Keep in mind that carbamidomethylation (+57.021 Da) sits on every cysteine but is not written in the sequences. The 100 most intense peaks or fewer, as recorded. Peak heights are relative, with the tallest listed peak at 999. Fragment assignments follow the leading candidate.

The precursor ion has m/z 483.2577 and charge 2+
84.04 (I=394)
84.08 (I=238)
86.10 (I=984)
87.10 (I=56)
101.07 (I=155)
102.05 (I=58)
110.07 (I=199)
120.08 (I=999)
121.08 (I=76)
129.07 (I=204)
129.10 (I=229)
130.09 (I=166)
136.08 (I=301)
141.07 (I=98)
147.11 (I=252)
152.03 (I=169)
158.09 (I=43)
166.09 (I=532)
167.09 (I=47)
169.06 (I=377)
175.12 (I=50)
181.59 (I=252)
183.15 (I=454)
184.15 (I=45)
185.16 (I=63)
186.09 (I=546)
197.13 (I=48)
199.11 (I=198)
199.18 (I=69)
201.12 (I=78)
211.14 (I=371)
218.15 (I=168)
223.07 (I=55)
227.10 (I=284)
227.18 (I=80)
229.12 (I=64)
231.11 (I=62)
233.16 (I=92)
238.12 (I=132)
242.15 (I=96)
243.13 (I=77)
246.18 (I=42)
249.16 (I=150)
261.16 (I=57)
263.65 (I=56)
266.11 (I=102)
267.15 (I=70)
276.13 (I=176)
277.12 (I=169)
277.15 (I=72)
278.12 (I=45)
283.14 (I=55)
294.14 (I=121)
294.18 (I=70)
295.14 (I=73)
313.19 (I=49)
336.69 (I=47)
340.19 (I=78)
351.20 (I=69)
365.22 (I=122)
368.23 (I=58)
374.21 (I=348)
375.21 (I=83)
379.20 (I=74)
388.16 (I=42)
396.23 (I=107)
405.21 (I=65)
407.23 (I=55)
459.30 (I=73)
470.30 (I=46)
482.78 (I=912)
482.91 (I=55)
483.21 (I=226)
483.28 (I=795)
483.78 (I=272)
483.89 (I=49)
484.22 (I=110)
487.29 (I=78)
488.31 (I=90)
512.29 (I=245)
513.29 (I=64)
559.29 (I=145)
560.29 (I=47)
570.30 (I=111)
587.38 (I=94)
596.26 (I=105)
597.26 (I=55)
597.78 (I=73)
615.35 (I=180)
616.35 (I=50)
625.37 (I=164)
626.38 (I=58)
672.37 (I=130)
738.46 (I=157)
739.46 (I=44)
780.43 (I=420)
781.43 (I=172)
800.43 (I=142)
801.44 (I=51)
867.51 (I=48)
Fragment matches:
| m/z | ion |
|---|---|
| 166.09 | y1 |
| 294.14 | y2 |
| 407.23 | y3 |
| 570.30 | y4 |
| 780.43 | y6 |
| 186.09 | b2 |
| 283.14 | b3 |
| 396.23 | b4 |
| 559.29 | b5 |
| 672.37 | b6 |
| 800.43 | b7 |
| 276.13 | y2-H2O |
| 277.12 | y2-NH3 |
| 169.06 | b2-NH3 |
| 266.11 | b3-NH3 |
| 379.20 | b4-NH3 |
| 158.09 | a2 |
| 368.23 | a4 |
| 374.21 | internal-PIY |
| 405.21 | internal-YIQ |
| 487.29 | internal-PIYI |
| 615.35 | internal-PIYIQ |
| 84.04 | immonium Q-NH3 |
| 86.10 | immonium L/I |
| 101.07 | immonium Q |
| 120.08 | immonium F |
| 136.08 | immonium Y |
| 87.10 | immonium L/I iso1 |
| 121.08 | immonium F iso1 |
| 167.09 | y1 iso1 |
| 278.12 | y2-NH3 iso1 |
| 375.21 | internal-PIY iso1 |
| 560.29 | b5 iso1 |
| 616.35 | internal-PIYIQ iso1 |
| 781.43 | y6 iso1 |
| 801.44 | b7 iso1 |
Best hit: GQPIYIQF (99%)
Mods: none
Molecular formula: C47H68N10O12
Theoretical neutral mass: 964.5018 Da
Precursor error: -1.0 ppm
Bonds covered: 6 of 7
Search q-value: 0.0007
Measured neutral mass: 964.501 Da
Termini: one end was not made by the enzyme
Stretches of unproven order: G1-Q2

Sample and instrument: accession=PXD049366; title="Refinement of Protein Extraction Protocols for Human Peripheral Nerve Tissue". The biological source of the sample is Homo sapiens. Experimental condition: material: sural nerve tissue, fresh frozen; extract: RIPA buffer then 8 M urea, Bullet Blender; dose: 4700 µg tissue. For digestion, trypsin was used. Instrument: Orbitrap Eclipse (fragmentation by HCD).